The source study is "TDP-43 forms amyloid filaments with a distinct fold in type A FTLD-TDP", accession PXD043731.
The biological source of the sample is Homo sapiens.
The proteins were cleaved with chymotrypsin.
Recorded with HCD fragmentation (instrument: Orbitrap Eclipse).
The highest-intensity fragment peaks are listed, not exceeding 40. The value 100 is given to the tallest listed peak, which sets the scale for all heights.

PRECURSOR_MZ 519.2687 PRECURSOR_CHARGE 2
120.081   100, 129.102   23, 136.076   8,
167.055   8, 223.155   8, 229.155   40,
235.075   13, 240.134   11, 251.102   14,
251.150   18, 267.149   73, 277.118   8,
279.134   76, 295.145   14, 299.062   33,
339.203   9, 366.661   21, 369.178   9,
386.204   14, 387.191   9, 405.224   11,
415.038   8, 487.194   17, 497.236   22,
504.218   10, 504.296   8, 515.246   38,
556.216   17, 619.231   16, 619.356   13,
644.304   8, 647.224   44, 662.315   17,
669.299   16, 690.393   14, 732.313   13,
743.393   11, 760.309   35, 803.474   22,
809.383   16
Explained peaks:
229.155,y2
743.393,y6
295.145,b2
809.383,b6
339.203,y3-H2O
267.149,a2
369.178,int. EEK-H2O
386.204,int. EKQ
387.191,int. EEK
515.246,int. EEKQ
120.081,imm. F
Likeliest peptide: FFEEKQPL (0.90)
Modified residues: none | Precursor mass error: -0.1 ppm | Intensity explained: 38% | Backbone bonds with an ion: 2 of 7 | From protein: Copine-6 (CPNE6, O95741) | Protein positions: 80-87 | Protein's organism: Homo sapiens